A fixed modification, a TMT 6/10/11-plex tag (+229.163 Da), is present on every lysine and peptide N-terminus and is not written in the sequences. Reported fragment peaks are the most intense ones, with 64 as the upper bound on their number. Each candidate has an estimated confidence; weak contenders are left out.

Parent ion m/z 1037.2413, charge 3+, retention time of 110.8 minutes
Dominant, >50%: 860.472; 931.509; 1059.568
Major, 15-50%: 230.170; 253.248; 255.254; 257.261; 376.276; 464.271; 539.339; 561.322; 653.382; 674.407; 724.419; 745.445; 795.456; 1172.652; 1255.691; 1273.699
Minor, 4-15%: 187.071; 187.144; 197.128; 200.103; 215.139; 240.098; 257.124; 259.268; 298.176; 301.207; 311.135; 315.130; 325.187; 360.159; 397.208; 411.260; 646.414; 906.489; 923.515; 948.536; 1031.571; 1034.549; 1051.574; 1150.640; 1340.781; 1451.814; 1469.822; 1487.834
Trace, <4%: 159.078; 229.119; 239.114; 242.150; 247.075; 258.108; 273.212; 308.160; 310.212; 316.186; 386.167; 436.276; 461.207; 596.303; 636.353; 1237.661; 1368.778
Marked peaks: y1 (376.28), y2 (539.34), y3 (653.38), y4 (724.42), y5 (795.46), y6 (923.52), y7 (1051.57), y8 (1150.64), b1 (301.21), b2 (464.27), b3 (561.32), b4 (674.41), b5 (745.45), b6 (860.47), b7 (931.51), b8 (1059.57), b9 (1172.65), b10 (1273.70), b12 (1487.83), y3-NH3 (636.35), y6-NH3 (906.49), y7-NH3 (1034.55), b10-H2O (1255.69), b11-H2O (1368.78), b12-H2O (1469.82), a1 (273.21), a2 (436.28), a4 (646.41), precursor-NH3(3+) (1031.57), int(AD-CO) (159.08), int(AD) (187.07), int(LT-CO) (187.14), int(LT-H2O) (197.13), int(AQ) (200.10), int(LT) (215.14), int(DL) (229.12), int(QL) (242.15), int(MD) (247.08), int(QQ) (257.12), int(ADA) (258.11), int(TIT-H2O) (298.18), int(DAQ) (315.13), int(TIT) (316.19), int(IMD) (360.16), int(ADAQ) (386.17), int(PLAD) (397.21), int(TIMD) (461.21), int(PLADAQ) (596.30), cleaved tag (230.17)
Proposed peptide: AYPLADAQLTITIMDLVQQAANYK
Certainty: 0.99
Competing matches: none
Elemental formula: C135[13C]8H231N31[15N]2O41S | Calculated mass: 3108.6935 Da | Backbone bonds with an ion: 19 of 23 | Order not fixed by the main ion series: I11-T12, I13-L16

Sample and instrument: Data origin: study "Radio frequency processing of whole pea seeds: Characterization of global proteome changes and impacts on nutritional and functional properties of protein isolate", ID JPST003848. Species sampled: Lathyrus oleraceus subsp. oleraceus. The sample: material: seed protein isolate. Peptides were produced with trypsin as the protease. Acquisition was done on Q Exactive.